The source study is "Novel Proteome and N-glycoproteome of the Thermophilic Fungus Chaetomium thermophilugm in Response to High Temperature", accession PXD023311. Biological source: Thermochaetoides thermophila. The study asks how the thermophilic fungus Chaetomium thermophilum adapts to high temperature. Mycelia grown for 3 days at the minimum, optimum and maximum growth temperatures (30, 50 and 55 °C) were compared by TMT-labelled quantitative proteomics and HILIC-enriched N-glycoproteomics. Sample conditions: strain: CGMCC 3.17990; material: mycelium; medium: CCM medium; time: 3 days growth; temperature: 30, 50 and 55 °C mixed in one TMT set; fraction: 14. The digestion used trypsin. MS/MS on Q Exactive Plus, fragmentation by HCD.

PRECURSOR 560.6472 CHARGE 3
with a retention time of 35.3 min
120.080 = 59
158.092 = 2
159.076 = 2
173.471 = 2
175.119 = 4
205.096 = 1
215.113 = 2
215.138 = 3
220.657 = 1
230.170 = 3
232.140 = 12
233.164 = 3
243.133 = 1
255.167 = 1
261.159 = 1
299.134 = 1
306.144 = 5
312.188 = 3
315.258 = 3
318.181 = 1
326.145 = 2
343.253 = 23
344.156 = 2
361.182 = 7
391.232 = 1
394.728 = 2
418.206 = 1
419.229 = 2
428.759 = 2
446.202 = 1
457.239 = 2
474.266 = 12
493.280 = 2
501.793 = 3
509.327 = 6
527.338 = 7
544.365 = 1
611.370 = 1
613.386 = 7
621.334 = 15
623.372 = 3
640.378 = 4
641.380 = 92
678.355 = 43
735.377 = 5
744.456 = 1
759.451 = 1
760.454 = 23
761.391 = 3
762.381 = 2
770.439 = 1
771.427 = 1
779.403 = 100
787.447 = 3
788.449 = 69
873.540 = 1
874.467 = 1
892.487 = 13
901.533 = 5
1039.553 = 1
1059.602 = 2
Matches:
  (tmt)-LPSNFITGFLEGR - 0.99
Calculated mass: 1678.9245 Da
Precursor mass error: -2.8 ppm
Bonds covered: 11 of 12
Protein match: NADH-ubiquinone oxidoreductase B14 subunit-like protein (CTHT_0023140, G0S4Q3)
Protein positions: 111-123
Observed mass: 1678.920 Da
What each peak is:
  120.08 F immonium
  158.09 y1-17
  159.08 int TG
  175.12 y1
  205.10 int GF
  215.11 y2-17
  215.14 int IT
  230.17 cleaved tag
  232.14 y2
  233.16 int FI-28
  243.13 int LE
  261.16 int FI
  299.13 int PSN
  306.14 int TGF
  315.26 a1
  318.18 int GFL
  343.25 b1
  344.16 y3-17
  361.18 y3
  419.23 int FITG
  446.20 int PSNF
  457.24 y4-17
  474.27 y4
  509.33 b3-18
  527.34 b3
  613.39 a4
  621.33 y5
  623.37 b4-18
  641.38 b4
  678.36 y6
  760.45 a5
  761.39 y7-18
  762.38 y7-17
  770.44 b5-18
  771.43 b5-17
  779.40 y7
  788.45 b5
  873.54 a6
  892.49 y8
  901.53 b6
  1039.55 y9
  1059.60 b8